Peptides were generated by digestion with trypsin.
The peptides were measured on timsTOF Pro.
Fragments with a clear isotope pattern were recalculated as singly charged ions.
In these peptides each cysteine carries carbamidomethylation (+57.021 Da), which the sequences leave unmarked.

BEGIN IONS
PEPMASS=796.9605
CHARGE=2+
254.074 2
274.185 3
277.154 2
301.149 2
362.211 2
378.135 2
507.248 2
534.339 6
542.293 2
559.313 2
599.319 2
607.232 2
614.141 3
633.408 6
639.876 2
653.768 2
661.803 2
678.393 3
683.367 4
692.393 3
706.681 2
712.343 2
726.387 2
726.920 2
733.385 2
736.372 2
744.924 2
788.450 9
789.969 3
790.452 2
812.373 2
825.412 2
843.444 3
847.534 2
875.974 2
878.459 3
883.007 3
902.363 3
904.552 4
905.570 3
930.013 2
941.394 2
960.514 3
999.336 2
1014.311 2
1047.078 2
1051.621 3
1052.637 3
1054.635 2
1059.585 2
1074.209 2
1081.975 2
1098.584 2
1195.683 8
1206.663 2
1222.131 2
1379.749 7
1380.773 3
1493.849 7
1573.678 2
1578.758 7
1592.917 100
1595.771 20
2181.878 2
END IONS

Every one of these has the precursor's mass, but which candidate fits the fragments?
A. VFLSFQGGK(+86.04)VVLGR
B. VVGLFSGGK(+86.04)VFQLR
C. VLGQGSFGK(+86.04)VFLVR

Option: C; peptide: VLGQGSFGK(+86.04)VFLVR. For the b and y ions, the match counts are 1 for A, 1 for B and 13 for C.

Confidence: 0.90
Peak annotations:
| m/z | ion |
|---|---|
| 274.185 | y2 |
| 534.339 | y4 |
| 542.293 | b6 |
| 633.408 | y5 |
| 788.450 | parent-NH3²⁺ |
| 847.534 | y6 |
| 904.552 | y7 |
| 960.514 | b9 |
| 1051.621 | y8 |
| 1059.585 | b10 |
| 1195.683 | y10 |
| 1206.663 | b11 |
| 1380.773 | y12 |
| 1493.849 | y13 |
| 1592.917 | parent |